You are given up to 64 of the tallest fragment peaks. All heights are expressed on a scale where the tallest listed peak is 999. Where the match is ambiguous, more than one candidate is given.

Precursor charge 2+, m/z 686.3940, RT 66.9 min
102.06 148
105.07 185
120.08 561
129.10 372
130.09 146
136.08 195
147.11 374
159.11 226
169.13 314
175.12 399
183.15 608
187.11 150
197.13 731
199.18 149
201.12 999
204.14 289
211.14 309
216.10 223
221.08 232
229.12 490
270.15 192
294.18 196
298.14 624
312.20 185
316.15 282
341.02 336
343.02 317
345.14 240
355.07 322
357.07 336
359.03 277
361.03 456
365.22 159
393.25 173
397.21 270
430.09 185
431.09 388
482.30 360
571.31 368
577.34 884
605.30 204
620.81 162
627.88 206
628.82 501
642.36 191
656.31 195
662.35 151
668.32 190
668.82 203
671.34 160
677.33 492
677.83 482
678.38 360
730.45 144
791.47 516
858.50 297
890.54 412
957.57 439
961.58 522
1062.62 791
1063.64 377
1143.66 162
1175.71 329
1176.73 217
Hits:
1) DLSVVQDELILK (confidence 99%)
Elemental formula: C61H106N14O21 | Monoisotopic mass: 1370.7657 Da | Mass error: +5.6 ppm | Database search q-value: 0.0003 | From protein: Obg-like ATPase homolog (YLF2, P38746) | Measured neutral mass: 1370.773 Da | Residues the ladder does not order: D1-L2, D7-L11
Ions assigned: 102.06 is immonium E, 129.10 is y1-H2O, 130.09 is y1-NH3, 147.11 is y1, 201.12 is a2, 229.12 is b2, 298.14 is b3-H2O, 316.15 is b3, 397.21 is b4-H2O, 642.36 is b6, 730.45 is y6, 858.50 is y7, 957.57 is y8, 1143.66 is y10
Further peaks fit a co-eluting peptide: VPLTAVLTPSFVK, 2+, precursor 686.42. Ions: 197.13 is b2, 393.25 is y3, 482.30 is b5, 577.34 is y5, 791.47 is y7, 890.54 is y8, 961.58 is y9, 1062.62 is y10, 1175.71 is y11

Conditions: The sample comes from Saccharomyces cerevisiae. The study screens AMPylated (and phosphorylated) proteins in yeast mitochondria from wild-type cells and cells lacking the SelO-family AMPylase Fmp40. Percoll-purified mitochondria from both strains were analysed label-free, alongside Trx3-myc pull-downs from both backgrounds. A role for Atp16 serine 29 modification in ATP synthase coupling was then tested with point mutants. Sample conditions: material: mitochondria; genotype: wild type; method: Orbitrap Exploris 480, DDA positive mode. Protease: trypsin. Note that fragmentation was by HCD.